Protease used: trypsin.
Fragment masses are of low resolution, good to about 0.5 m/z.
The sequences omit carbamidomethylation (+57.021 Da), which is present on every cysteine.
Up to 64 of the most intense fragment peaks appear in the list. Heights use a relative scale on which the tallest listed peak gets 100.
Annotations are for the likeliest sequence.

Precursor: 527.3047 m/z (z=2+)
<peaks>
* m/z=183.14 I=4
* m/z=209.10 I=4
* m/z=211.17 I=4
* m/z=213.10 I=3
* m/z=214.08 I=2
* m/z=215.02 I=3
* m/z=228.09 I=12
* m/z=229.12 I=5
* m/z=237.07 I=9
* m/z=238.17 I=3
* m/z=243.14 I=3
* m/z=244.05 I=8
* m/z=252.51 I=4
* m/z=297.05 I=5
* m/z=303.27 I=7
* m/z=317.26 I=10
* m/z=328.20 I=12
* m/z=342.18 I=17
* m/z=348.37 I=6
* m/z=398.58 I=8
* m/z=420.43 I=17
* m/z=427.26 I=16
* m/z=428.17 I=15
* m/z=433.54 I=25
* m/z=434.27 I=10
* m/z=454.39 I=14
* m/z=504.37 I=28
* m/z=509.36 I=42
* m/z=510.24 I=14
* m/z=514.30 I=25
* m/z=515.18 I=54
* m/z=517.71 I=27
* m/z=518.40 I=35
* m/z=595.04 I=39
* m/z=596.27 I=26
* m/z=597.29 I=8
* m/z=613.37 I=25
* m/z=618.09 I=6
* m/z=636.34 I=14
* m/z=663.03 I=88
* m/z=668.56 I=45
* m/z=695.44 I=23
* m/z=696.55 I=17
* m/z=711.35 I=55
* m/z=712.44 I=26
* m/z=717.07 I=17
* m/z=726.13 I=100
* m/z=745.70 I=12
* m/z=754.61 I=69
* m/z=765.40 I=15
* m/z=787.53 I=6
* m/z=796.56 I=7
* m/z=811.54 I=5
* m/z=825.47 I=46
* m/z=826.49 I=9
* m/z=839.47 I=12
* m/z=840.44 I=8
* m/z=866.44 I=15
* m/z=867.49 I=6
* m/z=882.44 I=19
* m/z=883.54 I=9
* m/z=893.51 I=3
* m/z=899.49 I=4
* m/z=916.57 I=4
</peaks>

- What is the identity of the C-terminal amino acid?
  Lysine, i.e. K.

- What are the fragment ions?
  y_4 = 427.26 | y_5 +S = 514.30 | y_6 +V = 613.37 | y_8 +VL = 825.47 | b_2 +ID = 229.12 | b_3 +V = 328.20 | b_9 = 899.49 | b_2-H2O = 211.17 | b_9-NH3 = 882.44 | parent-H2O++ = 518.40 | y_8 isotope = 826.49 | b_9-NH3 isotope = 883.54

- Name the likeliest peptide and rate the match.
  IDVLVSGSQK(+8.01)
Estimated confidence: 99%

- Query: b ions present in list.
  b2, b3 and b9.

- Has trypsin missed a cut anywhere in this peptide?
  None were missed.